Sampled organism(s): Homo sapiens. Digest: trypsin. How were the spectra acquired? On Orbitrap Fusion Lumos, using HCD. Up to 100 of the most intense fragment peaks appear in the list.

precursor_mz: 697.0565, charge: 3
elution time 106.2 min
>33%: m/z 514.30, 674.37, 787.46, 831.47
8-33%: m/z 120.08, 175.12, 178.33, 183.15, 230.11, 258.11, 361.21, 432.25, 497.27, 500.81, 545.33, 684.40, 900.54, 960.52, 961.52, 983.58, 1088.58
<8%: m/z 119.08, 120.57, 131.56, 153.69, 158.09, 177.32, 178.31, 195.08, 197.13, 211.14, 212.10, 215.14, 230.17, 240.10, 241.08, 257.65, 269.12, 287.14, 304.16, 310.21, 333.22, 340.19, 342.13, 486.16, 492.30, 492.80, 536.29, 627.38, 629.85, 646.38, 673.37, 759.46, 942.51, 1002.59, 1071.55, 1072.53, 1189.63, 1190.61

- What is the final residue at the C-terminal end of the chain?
  Arginine (R).

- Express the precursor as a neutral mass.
  2088.148 Da. Working: subtract the proton mass 1.00728 from the m/z, then multiply by 3.

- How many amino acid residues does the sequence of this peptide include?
  Its length is 16 residues.

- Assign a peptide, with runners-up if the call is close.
  (+229.16)-MALELLTQEFGIPIER
ID confidence: very high

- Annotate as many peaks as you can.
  {"120.08": "Imm-F", "158.09": "y_1-17", "175.12": "y_1", "183.15": "int IP-28", "197.13": "int LT-18", "211.14": "int IP", "212.10": "int TQ-18", "215.14": "int LT", "230.11": "int TQ", "230.17": "cleaved tag", "240.10": "int QE-18", "257.65": "y_4^2+", "258.11": "int QE", "287.14": "y_2-17", "304.16": "y_2", "333.22": "a_1", "340.19": "int PIE", "361.21": "b_1", "432.25": "b_2", "497.27": "y_4-17", "514.30": "y_4", "545.33": "b_3", "627.38": "y_5", "646.38": "a_4", "674.37": "b_4", "684.40": "y_6", "759.46": "a_5", "787.46": "b_5", "831.47": "y_7", "900.54": "b_6", "942.51": "y_8-18", "960.52": "y_8", "961.52": "y_8 isotope", "983.58": "b_7-18", "1071.55": "y_9-17", "1088.58": "y_9", "1189.63": "y_10"}

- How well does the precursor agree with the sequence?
  Expected m/z 697.0570; deviation -0.7 ppm.

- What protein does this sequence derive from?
  Alanine--tRNA ligase, cytoplasmic (AARS1, P49588), residues 117 to 132.

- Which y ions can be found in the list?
  y1, y2, y4, y5, y6, y7, y8, y9 and y10.